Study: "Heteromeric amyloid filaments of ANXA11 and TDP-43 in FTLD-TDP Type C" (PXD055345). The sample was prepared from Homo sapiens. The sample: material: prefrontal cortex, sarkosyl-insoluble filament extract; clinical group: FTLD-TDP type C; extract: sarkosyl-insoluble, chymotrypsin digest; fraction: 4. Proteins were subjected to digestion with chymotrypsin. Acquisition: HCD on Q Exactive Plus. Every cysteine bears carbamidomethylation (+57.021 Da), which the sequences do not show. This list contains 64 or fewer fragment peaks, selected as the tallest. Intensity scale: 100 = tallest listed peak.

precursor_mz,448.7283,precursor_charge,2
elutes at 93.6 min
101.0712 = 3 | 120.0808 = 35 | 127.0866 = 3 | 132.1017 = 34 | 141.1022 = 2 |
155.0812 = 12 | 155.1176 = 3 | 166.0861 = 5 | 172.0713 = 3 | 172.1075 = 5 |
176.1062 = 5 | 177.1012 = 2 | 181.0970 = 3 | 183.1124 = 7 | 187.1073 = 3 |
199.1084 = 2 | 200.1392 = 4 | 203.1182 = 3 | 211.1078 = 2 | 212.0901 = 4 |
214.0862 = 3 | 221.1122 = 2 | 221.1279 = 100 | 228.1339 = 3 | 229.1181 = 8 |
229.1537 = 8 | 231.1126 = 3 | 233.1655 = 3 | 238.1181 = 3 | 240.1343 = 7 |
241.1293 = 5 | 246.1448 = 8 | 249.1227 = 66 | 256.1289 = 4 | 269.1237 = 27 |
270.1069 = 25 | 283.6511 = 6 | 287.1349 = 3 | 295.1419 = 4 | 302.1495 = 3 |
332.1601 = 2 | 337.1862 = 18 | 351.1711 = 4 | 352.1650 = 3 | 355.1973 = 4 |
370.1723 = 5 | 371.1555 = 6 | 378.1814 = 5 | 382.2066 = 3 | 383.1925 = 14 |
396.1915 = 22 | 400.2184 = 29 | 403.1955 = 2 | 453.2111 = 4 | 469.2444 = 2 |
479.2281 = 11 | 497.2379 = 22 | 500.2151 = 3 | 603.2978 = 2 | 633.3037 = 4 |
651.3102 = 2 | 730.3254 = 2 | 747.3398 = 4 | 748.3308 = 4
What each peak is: {"y1": 132.1017, "y2": 246.1448, "y4": 400.2184, "b2": 249.1227, "b3": 396.1915, "b4": 497.2379, "b6": 651.3102, "y2-H2O": 228.1339, "y2-NH3": 229.1181, "y4-H2O": 382.2066, "y4-NH3": 383.1925, "b2-H2O": 231.1126, "b3-H2O": 378.1814, "b4-H2O": 479.2281, "b6-H2O": 633.3037, "b7-H2O": 747.3398, "b7-NH3": 748.3308, "a2": 221.1279, "a4": 469.2444, "int(PG-CO)": 127.0866, "int(PG)": 155.0812, "int(GN)": 172.0713, "int(TP-H2O)": 181.0970, "int(TP)": 199.1084, "int(TPG-H2O)": 238.1181, "int(TPG)": 256.1289, "int(PGN)": 269.1237, "int(FF)": 295.1419, "int(TPGN)": 370.1723, "int(FTPG)": 403.1955, "immonium F": 120.0808}
Possible identities:
#1 TFFTPGNL [0.99]
PTMs: none
Elemental formula: C43H61N9O12
Calculated mass: 895.4440 Da
Backbone bonds with an ion: 5 of 7
From protein: Probable ATP-dependent RNA helicase DDX17 (DDX17, Q92841)
Position in protein: 520-527
Order taken from the database: T1-F2, P5-G6